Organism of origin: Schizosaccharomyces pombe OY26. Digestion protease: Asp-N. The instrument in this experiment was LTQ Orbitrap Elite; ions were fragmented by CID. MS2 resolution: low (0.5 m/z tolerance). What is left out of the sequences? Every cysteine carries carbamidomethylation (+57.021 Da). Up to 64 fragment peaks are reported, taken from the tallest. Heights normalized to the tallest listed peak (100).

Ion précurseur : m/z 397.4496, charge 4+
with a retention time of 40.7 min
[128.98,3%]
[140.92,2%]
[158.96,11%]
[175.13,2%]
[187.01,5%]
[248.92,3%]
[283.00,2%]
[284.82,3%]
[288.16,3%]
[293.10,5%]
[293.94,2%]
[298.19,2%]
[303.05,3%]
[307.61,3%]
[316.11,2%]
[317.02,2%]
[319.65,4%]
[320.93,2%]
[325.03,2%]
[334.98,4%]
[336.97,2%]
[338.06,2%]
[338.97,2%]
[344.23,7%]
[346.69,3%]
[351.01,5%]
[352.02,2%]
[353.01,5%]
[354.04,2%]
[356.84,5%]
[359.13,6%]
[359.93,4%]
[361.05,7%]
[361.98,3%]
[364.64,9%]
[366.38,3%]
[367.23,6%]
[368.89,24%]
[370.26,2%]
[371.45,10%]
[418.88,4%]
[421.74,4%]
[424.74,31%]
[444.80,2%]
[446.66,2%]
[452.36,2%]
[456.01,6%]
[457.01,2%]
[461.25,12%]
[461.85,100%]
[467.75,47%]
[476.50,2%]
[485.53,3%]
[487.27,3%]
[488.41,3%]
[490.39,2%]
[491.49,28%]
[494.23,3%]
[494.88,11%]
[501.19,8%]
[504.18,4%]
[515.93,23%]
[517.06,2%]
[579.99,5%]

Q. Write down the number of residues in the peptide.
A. 13 residues long.

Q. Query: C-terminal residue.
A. Arginine, symbol R.

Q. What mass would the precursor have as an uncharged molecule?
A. The value is 1585.769 Da, the product of (m/z − 1.00728) and 4.

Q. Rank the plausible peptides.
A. DAELKGMKECHIR
Match probability: 0.99

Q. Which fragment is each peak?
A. a2 or b3++ 158.96, b2 187.01, b7-NH3++ or b7-H2O++ 364.64, y10+++ 424.74, y11-H2O+++ 461.85, y11+++ 467.75, y12+++ 491.49, y8++ 515.93

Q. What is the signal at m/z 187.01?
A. m/z 187.01 represents b2, namely the first 2 residues (DA), charge 1+.

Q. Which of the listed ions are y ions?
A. y8, y10, y11 and y12.